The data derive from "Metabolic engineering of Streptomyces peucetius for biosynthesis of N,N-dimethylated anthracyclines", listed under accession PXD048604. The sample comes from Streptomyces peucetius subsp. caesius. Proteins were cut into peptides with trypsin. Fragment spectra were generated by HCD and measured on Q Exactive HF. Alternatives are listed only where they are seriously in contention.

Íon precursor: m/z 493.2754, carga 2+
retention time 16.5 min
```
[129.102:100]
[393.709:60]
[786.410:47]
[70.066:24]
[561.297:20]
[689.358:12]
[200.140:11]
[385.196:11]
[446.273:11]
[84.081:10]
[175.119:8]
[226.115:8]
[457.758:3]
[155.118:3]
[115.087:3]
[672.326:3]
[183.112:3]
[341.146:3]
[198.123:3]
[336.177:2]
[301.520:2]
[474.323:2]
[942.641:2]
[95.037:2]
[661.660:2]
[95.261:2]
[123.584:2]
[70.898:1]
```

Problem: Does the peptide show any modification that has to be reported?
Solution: No reportable modification.

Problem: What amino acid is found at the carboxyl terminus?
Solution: Arginine, R.

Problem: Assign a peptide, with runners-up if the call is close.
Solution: AKPQDASIR [0.99]

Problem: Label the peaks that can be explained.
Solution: [(175.119, "y1"), (446.273, "y4"), (561.297, "y5"), (689.358, "y6"), (786.410, "y7"), (393.709, "y7++"), (457.758, "y8++"), (200.140, "b2"), (672.326, "y6-NH3"), (336.177, "y6-H2O++"), (385.196, "y7-NH3++"), (183.112, "b2-NH3"), (341.146, "internal-PQD"), (70.066, "immonium P"), (84.081, "immonium K-NH3")]

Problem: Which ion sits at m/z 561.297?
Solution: Assignment for m/z 561.297: y5, i.e. the last 5 residues (DASIR), charge 1+.

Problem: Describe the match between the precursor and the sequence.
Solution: Calculated m/z 493.2749 implies an error of +1.0 ppm.